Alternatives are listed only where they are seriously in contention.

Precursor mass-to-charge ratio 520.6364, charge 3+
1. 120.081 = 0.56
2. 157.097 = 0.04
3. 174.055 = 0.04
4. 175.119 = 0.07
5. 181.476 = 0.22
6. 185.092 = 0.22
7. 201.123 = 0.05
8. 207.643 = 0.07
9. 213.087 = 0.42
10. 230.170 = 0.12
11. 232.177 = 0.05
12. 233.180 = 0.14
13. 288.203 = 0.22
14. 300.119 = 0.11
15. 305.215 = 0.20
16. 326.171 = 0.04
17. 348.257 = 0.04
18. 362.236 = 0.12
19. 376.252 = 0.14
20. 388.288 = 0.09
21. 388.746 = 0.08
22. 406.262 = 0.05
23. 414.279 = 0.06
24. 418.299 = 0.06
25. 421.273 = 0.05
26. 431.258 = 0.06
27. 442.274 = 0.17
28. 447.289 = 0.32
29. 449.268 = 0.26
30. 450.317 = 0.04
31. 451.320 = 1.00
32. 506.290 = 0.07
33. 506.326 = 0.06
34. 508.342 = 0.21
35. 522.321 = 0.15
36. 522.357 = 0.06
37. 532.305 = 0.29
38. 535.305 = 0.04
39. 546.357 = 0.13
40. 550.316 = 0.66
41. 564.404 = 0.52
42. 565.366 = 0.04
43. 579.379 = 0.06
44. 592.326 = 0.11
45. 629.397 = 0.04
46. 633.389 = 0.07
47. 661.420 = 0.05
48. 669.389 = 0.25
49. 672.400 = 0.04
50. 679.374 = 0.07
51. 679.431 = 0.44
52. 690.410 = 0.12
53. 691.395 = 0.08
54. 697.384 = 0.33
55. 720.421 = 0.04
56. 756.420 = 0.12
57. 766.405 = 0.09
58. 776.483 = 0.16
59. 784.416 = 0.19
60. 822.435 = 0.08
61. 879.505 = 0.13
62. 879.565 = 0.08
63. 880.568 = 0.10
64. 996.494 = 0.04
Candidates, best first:
- [+304.2071]-GSTFSPDLK[+304.2071] (99%)
Calculated monoisotopic mass: 1558.8852 Da
Intensity explained: 65%
Measured neutral mass: 1558.887 Da
Residues the ladder does not order: none
Matched peaks: 451.32 (y1), 550.32 (b3), 120.08 (imm F), 564.40 (y2), 679.43 (y3), 213.09 (internal-PD), 697.38 (b4), 532.31 (b3-H2O), 449.27 (b2), 669.39 (a4), 185.09 (internal-SP), 305.22 (cleaved tag), 784.42 (b5), 776.48 (y4), 522.32 (a3), 362.24 (b1), 756.42 (a5), 300.12 (internal-SPD), 766.41 (b5-H2O), 388.75 (y4++), 679.37 (b4-H2O), 431.26 (b2-H2O), 661.42 (y3-H2O), 421.27 (a2), 157.10 (internal-SP-CO), 996.49 (b7), 326.17 (internal-PDL)

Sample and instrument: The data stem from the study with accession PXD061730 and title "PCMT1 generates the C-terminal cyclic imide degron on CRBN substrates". Organisms in this study: Homo sapiens and Mus musculus. Sample conditions: run type: fraction series; material: hippocampus; tmt channels: wild type and Crbn knockout mice (4 each); fraction: 10. The sample was digested using trypsin. Acquisition details: instrument Orbitrap Eclipse, fragmentation HCD.